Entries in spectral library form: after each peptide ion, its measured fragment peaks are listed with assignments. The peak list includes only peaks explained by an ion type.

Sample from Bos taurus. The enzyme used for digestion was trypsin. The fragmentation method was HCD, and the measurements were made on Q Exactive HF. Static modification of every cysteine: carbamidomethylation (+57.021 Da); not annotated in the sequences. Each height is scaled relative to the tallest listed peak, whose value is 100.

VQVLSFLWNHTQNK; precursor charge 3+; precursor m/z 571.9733
147.113	11	y1
200.139	79	a2
211.107	27	b2-NH3
228.134	100	b2
261.157	19	y2
300.191	9	int. VLS
327.204	9	b3
330.182	10	int. LSF-H2O
348.193	14	int. LSF
372.188	9	y3-NH3
490.264	13	y4
627.320	12	y5
741.367	19	y6
743.896	11	y12(2+)
775.406	29	b13-H2O(2+)
775.906	41	b13-H2O(2+) M+1
927.441	28	y7
1040.521	22	y8
1274.617	8	y10
P(correct): 99%